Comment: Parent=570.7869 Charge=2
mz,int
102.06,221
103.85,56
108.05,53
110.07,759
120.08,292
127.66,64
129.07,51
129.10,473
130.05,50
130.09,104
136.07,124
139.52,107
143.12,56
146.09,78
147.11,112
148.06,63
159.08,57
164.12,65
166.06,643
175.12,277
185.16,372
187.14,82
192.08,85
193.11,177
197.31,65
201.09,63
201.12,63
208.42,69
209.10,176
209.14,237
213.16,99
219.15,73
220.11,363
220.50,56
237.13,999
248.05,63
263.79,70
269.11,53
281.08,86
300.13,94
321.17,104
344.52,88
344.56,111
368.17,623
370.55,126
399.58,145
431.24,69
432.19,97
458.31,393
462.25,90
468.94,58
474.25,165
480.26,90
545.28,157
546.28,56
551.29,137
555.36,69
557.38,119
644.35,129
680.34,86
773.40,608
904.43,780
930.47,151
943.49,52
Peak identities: 110.07 = immonium H; 175.12 = y1; 209.14 = a2; 237.13 = b2; 368.17 = b3; 458.31 = y4; 773.40 = y7; 904.43 = y8
Match: VHMPCN[Deamidated]GILR
Match confidence: 55%
Measured neutral mass: 1139.559 Da

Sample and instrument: Sample details: material: cell-free expression reaction (PURE system); time: 16 h at 37 °C; extract: tryptic digest. Proteolytic enzyme: trypsin. Acquired on Q Exactive.